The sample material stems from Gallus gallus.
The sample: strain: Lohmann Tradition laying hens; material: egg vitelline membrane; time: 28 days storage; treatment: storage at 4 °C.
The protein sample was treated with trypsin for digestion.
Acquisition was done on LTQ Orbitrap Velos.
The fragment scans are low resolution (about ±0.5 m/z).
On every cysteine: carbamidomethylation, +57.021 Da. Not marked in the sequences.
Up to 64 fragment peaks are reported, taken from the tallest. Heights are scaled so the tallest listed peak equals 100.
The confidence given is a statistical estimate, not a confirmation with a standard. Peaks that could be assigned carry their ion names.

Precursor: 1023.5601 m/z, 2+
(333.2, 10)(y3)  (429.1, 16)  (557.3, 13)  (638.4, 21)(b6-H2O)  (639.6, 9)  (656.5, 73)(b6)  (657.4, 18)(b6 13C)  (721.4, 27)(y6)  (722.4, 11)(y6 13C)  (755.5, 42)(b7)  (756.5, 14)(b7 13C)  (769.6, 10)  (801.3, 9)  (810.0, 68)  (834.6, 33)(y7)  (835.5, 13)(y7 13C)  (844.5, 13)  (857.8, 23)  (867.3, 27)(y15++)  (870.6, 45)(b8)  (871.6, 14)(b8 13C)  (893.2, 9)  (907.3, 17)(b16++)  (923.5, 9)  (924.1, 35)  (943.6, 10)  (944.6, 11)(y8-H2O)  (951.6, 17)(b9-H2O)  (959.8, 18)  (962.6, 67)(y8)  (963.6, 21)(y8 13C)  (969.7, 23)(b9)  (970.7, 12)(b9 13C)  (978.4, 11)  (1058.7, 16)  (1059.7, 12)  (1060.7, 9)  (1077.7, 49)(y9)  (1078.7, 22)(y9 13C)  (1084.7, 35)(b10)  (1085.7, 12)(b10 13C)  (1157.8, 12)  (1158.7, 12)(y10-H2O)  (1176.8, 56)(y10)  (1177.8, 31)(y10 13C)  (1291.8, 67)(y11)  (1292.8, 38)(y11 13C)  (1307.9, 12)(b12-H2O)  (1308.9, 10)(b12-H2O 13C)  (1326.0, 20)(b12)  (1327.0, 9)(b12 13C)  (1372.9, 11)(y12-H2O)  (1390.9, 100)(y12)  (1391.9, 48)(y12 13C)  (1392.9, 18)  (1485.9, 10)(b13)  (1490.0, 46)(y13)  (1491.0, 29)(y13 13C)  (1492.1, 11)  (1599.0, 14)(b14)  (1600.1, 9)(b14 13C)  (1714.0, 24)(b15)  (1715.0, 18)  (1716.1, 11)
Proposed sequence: SILDKVVDVDKLCLDVSK
Est. probability: 99%
Runners-up: nothing close
Modifications: only the fixed ones
Formula: C89H156N22O30S
Monoisotopic mass: 2045.1078 Da
Precursor error: -1.1 ppm
Intensity explained: 77%
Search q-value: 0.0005
Precursor neutral mass: 2045.106 Da
Order taken from the database: S1-L3, D4-K5, S17-K18